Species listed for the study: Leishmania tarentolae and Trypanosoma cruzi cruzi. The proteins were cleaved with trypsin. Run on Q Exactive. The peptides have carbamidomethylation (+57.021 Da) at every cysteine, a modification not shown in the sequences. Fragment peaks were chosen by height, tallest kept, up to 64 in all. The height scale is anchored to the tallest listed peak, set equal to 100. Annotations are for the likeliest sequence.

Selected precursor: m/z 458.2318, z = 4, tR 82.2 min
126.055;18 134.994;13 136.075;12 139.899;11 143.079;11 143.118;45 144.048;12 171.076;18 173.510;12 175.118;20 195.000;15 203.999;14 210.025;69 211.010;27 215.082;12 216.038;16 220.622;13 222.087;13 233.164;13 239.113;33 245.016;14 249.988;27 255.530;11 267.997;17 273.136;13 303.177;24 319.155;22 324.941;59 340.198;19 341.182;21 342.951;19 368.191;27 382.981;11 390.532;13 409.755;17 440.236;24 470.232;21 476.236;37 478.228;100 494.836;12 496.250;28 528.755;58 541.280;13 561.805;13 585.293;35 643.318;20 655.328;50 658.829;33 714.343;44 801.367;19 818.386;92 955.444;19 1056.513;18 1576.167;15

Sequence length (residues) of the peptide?
15 residues long.

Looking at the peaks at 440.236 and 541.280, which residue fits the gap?
The gap equals 101.044 and corresponds to threonine (T), which has a residue mass of 101.048.

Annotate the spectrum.
478.23 = y7²⁺ | 818.39 = y6 | 528.76 = y8²⁺ | 655.33 = y5 | 714.34 = y11-NH3²⁺ | 585.29 = y9²⁺ | 658.83 = y10²⁺ | 239.11 = internal TH | 496.25 = b5-H2O | 368.19 = b4-H2O | 440.24 = y3 | 303.18 = y2 | 319.16 = y7³⁺ | 175.12 = y1 | 643.32 = b6-H2O | 955.44 = y7 | 801.37 = y6-NH3 | 541.28 = y4 | 220.62 = y3²⁺ | 390.53 = y9³⁺ | 136.08 = immonium Y

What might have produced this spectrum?
QSGIQFLTHYNTHQR
Estimated confidence: 0.99
Other candidates: none found

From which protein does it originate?
Enoyl-CoA hydratase/isomerase domain-containing protein (C3747_85g224, A0A2V2WJM7, Trypanosoma cruzi), residues 57 to 71; the same sequence is also encoded elsewhere (other genes: 3).